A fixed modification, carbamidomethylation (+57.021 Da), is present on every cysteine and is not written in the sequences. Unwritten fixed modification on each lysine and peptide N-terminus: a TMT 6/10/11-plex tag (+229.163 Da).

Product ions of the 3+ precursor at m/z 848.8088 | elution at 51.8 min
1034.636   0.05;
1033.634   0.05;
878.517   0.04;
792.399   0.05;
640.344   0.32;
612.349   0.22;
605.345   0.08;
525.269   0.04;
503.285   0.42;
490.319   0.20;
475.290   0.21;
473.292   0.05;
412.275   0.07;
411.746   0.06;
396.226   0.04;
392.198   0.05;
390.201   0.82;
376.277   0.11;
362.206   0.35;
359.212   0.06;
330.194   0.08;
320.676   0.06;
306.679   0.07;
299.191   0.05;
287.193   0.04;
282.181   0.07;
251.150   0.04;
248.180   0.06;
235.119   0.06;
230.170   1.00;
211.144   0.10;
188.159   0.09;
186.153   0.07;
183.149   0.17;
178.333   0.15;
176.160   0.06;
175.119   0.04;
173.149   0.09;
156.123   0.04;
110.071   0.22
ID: CLHPLANETFVAKDNK, 90%
Precursor error: -3.6 ppm
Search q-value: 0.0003
Protein match: Four and a half LIM domains protein 1 (FHL1, Q13642)
Protein positions: 71-86
Protein's organism: Homo sapiens
Precursor neutral mass: 2543.405 Da
Residues the ladder does not order: P4-V11, A12-K13
Ion assignments:
376.277: y1
490.319: y2
605.345: y3
1033.634: y5
390.201: b1
503.285: b2
640.344: b3
320.676: b3^2
473.292: y2-17
362.206: a1
475.290: a2
612.349: a3
183.149: PL-28 internal
211.144: PL internal
235.119: HP internal
251.150: LH internal
282.181: PLA internal
396.226: PLAN internal
525.269: PLANE internal
110.071: H immonium
230.170: tag ion
1034.636: y5 isotope

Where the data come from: This sample is of Homo sapiens origin. Recorded for this sample: material: lower extremity artery. Enzymatic digestion was performed using trypsin. Recorded with HCD fragmentation (instrument: TripleTOF 5600).